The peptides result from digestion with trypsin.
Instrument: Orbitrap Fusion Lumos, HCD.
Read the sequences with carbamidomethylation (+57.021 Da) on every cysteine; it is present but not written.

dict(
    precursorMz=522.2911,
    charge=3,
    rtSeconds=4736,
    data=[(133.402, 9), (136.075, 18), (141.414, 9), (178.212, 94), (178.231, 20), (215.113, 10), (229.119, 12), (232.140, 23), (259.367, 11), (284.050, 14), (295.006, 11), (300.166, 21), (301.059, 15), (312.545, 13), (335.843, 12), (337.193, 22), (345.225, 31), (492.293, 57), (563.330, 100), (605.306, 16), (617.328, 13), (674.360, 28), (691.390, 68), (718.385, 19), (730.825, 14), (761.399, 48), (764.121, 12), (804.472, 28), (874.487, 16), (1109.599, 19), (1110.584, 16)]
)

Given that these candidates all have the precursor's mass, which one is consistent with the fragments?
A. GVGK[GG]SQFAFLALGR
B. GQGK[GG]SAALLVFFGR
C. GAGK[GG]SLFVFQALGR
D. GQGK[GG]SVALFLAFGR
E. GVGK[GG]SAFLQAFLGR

GVGK[GG]SAFLQAFLGR, listed as E.

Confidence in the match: almost certain
Annotation: 215.113 (y_2-17) | 232.140 (y_2) | 300.166 (GK[GG] internal) | 345.225 (y_3) | 492.293 (y_4) | 563.330 (y_5) | 674.360 (y_6-17) | 691.390 (y_6) | 761.399 (b_7) | 804.472 (y_7)